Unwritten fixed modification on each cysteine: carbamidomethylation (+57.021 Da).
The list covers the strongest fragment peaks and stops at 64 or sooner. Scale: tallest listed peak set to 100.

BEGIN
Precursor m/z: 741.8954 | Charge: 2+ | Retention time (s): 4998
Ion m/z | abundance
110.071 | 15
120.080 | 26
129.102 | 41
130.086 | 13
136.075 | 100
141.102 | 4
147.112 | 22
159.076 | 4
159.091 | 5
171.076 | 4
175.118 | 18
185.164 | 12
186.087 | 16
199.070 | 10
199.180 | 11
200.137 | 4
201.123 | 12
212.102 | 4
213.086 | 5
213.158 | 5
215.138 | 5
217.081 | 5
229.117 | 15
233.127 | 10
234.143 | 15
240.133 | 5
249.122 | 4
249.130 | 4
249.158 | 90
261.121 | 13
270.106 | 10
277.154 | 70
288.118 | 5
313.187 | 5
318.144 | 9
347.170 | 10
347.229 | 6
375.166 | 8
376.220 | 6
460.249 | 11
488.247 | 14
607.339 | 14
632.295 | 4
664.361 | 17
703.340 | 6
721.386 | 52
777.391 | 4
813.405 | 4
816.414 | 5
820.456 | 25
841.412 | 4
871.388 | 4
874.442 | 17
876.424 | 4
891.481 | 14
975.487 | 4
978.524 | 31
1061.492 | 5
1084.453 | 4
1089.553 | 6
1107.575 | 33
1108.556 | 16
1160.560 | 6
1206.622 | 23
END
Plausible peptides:
  YLVESAVGGPYISK, 99%
Molecular formula: C69H107N15O21 | Precursor error: -0.2 ppm | Share of listed intensity explained: 73% | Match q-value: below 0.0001
Marked peaks: 129.10 [y1-H2O]; 130.09 [y1-NH3]; 136.08 [imm(Y)]; 147.11 [y1]; 159.08 [internal-SA]; 185.16 [internal-LV-CO]; 199.07 [internal-ES-H2O]; 201.12 [internal-IS]; 212.10 [internal-GGP]; 213.16 [internal-LV]; 217.08 [internal-ES]; 229.12 [internal-VE]; 233.13 [internal-PY-CO]; 234.14 [y2]; 249.16 [a2]; 261.12 [internal-PY]; 270.11 [internal-ESA-H2O]; 277.15 [b2]; 288.12 [internal-ESA]; 318.14 [internal-GPY]; 347.23 [y3]; 375.17 [internal-GGPY]; 376.22 [b3]; 607.34 [y5]; 664.36 [y6]; 721.39 [y7]; 820.46 [y8]; 891.48 [y9]; 978.52 [y10]; 1089.55 [y11-H2O]; 1107.58 [y11]; 1206.62 [y12]

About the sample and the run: Species of origin: Mytilus edulis. Conditions of this sample: material: digestive gland mitochondria; extract: phosphoprotein enrichment; treatment: normoxic control. Digestion: trypsin. Instrument for these spectra: Q Exactive.